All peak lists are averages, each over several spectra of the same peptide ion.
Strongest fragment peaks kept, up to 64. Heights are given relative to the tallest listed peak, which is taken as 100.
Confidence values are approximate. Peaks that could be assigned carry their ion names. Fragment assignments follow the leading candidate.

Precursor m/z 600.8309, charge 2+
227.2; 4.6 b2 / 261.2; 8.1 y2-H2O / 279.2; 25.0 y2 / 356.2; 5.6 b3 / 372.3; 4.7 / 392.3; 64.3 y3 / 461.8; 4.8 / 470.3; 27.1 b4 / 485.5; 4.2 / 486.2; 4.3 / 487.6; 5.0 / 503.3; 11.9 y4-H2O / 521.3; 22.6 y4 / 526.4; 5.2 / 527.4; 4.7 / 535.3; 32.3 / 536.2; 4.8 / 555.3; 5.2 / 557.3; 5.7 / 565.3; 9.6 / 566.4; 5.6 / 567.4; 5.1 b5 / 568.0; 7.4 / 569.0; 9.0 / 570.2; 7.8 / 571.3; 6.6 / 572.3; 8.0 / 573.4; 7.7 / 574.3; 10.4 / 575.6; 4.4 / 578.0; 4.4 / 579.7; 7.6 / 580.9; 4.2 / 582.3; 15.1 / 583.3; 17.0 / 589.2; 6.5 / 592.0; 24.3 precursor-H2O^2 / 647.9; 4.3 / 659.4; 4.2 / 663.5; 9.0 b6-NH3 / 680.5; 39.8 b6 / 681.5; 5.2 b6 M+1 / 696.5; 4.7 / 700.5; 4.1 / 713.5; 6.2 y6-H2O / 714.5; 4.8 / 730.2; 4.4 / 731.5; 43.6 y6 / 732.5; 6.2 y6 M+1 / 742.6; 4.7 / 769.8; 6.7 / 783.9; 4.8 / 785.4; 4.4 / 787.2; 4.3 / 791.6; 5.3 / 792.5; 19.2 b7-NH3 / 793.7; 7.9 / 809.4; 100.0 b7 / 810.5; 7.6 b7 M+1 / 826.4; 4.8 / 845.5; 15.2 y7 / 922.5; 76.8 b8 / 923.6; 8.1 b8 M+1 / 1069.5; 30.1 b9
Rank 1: ILENPLEIM[Oxidation]L
Confidence in the match: 99%
Modifications: oxidation on M9
Chemical formula: C54H93N11O17S
Calculated mass: 1199.6472 Da
Explained intensity: 67%
Backbone bonds with an ion: 8 of 9
From protein: Dihydrolipoyllysine-residue acetyltransferase component of pyruvate dehydrogenase complex, mitochondrial (lat1, O59816)
Position in protein: 474-483
Taxon: Schizosaccharomyces pombe
Order taken from the database: none

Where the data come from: Species sampled: Schizosaccharomyces pombe. The fragmentation method was CID. MS2 resolution: low (0.5 m/z tolerance).